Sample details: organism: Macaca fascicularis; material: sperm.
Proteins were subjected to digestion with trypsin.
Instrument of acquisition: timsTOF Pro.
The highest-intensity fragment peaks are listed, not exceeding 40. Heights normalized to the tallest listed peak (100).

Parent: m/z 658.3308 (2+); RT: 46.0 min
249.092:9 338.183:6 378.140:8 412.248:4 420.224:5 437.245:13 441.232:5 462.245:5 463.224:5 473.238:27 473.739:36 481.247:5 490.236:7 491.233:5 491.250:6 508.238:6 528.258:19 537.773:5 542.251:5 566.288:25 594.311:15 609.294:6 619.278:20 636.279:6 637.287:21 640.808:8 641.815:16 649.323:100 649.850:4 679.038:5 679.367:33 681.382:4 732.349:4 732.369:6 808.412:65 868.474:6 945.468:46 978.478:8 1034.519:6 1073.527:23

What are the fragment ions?
649.323 prec-H2O++
808.412 y6
945.468 y7
679.367 y5
473.238 y7++
566.288 y4
1073.527 y8
637.287 b5
619.278 b5-H2O
528.258 y8-H2O++
437.245 y3
978.478 b8
490.236 b4-H2O
609.294 a5
338.183 y2
420.224 y3-NH3

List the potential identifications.
ELQHEIEVYR
Est. probability: 99%

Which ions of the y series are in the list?
y2, y3, y4, y5, y6, y7 and y8.

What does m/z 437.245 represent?
m/z 437.245 represents y3, namely the last 3 residues (VYR), charge 1+.

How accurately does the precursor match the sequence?
That is an error of -7.4 ppm, since the calculated m/z is 658.3357.

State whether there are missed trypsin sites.
Missed sites: 0.